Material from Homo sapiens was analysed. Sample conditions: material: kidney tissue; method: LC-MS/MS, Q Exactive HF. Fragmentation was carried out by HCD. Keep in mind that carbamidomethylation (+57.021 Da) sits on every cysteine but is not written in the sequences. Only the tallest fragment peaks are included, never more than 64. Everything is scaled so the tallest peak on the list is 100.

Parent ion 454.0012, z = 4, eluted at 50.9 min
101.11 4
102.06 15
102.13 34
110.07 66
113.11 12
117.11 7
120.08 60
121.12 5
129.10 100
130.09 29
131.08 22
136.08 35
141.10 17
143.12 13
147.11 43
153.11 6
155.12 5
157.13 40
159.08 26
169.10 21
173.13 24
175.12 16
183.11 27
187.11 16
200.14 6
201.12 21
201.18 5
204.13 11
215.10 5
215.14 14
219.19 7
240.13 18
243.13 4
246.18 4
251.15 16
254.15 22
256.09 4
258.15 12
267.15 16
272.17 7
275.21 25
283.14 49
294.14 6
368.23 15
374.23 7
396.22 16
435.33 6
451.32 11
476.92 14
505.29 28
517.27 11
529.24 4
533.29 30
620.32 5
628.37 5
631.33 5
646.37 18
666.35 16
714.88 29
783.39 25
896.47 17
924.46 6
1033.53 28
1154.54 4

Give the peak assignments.
147.11 [y1 +K], 275.21 [y2 +K], 505.29 [y4 +TE], 620.32 [y5 +D], 783.39 [y6 +Y], 896.47 [y7 +I], 1033.53 [y8 +H], 517.27 [y8^2+], 666.35 [y11^2+ +ANI], 714.88 [y12^2+ +P], 476.92 [y12^3+], 201.12 [b2 +IS], 129.10 [y1-H2O], 130.09 [y1-NH3], 183.11 [b2-H2O], 254.15 [b3-H2O], 173.13 [a2], 283.14 [PAN internal], 396.22 [IPAN internal], 529.24 [HIYD internal], 533.29 [PANIH internal], 646.37 [PANIHI internal], 101.11 [imm. K], 102.06 [imm. E], 110.07 [imm. H], 136.08 [imm. Y]

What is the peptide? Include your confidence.
ISAIPANIHIYDTEKK
Estimated confidence: 99%
Competing matches: none

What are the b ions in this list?
b2.